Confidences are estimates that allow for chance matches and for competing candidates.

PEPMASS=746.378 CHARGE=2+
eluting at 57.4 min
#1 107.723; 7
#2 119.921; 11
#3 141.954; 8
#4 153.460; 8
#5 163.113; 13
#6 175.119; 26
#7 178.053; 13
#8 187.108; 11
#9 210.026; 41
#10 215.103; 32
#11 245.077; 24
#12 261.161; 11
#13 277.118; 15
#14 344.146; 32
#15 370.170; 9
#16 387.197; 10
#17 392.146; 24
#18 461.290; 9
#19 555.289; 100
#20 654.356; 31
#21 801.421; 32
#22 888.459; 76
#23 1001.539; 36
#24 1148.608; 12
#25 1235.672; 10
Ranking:
* VDEFLSFVPAPDR (very high, 99%)
Chemical formula: C69H102N16O21
Monoisotopic mass: 1490.7405 Da
Explained intensity: 80%
Bonds covered: 9 of 12
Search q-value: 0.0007
Protein match: Protein-arginine deiminase type-4 (PADI4, Q9UM07)
Protein's organism: Homo sapiens
Observed mass: 1490.741 Da
Fragment ions: y1 (175.119); a2 (187.108); b2 (215.103); internal DE (245.077); internal FL (261.161); internal EF (277.118); b3 (344.146); y3-NH3 (370.170); y3 (387.197); internal DEF (392.146); y5 (555.289); y6 (654.356); y7 (801.421); y8 (888.459); y9 (1001.539); y10 (1148.608)

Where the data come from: Digestion protease: trypsin. MS/MS on Q Exactive, fragmentation by HCD.